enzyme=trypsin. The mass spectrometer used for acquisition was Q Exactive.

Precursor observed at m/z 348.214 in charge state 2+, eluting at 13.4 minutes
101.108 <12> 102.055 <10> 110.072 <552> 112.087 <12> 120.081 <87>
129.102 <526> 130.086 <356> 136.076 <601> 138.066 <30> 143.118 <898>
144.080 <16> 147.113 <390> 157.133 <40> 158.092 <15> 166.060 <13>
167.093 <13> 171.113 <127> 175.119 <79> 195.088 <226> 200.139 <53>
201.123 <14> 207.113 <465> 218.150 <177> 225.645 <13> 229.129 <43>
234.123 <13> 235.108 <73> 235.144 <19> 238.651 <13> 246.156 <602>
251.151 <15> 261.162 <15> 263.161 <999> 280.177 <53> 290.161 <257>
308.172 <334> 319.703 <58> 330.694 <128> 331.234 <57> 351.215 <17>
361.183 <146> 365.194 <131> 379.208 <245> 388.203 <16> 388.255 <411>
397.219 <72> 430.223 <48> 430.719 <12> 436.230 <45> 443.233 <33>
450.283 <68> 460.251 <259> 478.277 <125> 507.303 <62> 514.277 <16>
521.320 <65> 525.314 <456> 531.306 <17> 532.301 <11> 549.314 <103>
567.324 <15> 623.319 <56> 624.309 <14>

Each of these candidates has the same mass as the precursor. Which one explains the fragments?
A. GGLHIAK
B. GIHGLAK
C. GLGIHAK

The answer is GIHGLAK, option B. The b and y ion matches total 7 for A, 12 for B and 8 for C.

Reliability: 0.99
Peak annotations: 101.11 = immonium K; 110.07 = immonium H; 129.10 = y1-H2O; 130.09 = y1-NH3; 143.12 = a2; 147.11 = y1; 167.09 = int(HG-CO); 171.11 = b2; 195.09 = int(HG); 200.14 = y2-H2O; 201.12 = y2-NH3; 218.15 = y2; 251.15 = int(IH); 263.16 = y5²⁺; 280.18 = a3; 290.16 = b3-H2O; 308.17 = b3; 319.70 = y6²⁺; 331.23 = y3; 365.19 = b4; 379.21 = int(HGLA); 388.26 = y4; 450.28 = a5; 478.28 = b5; 521.32 = a6; 525.31 = y5; 531.31 = b6-H2O; 549.31 = b6